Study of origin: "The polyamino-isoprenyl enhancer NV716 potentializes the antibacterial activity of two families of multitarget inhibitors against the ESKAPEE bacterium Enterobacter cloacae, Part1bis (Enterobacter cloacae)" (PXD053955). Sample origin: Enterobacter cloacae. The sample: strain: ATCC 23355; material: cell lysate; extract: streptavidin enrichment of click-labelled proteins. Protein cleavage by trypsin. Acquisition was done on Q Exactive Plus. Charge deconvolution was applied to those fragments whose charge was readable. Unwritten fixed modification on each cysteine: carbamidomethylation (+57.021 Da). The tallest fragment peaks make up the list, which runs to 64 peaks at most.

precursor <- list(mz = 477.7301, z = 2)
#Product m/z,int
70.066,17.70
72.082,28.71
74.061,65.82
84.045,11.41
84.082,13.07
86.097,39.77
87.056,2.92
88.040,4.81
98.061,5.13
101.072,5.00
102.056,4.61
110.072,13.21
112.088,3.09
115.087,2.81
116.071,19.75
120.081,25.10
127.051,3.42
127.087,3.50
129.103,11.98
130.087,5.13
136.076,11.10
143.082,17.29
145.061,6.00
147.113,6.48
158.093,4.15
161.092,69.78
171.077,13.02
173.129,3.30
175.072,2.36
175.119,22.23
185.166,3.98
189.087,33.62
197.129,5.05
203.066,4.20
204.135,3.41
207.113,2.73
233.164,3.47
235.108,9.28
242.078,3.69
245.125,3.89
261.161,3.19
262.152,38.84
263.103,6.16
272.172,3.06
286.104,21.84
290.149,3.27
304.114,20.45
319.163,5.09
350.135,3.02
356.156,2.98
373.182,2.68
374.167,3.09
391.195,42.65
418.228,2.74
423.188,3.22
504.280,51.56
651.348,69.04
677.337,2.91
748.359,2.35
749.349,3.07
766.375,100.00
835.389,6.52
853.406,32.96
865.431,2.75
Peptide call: TSDFIESR (high)
Precursor mass error: +0.2 ppm; Share of listed intensity explained: 77%; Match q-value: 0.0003; Neutral mass: 953.446 Da
Peaks accounted for:
| m/z | ion |
|---|---|
| 175.12 | y1 |
| 262.15 | y2 |
| 391.20 | y3 |
| 504.28 | y4 |
| 651.35 | y5 |
| 766.38 | y6 |
| 853.41 | y7 |
| 189.09 | b2 |
| 304.11 | b3 |
| 158.09 | y1-NH3 |
| 245.13 | y2-NH3 |
| 373.18 | y3-H2O |
| 374.17 | y3-NH3 |
| 748.36 | y6-H2O |
| 749.35 | y6-NH3 |
| 835.39 | y7-H2O |
| 171.08 | b2-H2O |
| 286.10 | b3-H2O |
| 74.06 | a1 |
| 161.09 | a2 |
| 175.07 | internal SD-CO |
| 203.07 | internal SD |
| 233.16 | internal FI-CO |
| 235.11 | internal DF-CO |
| 261.16 | internal FI |
| 263.10 | internal DF |
| 350.14 | internal SDF |
| 84.05 | imm(E-H2O) |
| 86.10 | imm(L/I) |
| 88.04 | imm(D) |
| 102.06 | imm(E) |
| 112.09 | imm(R-NH3) |
| 120.08 | imm(F) |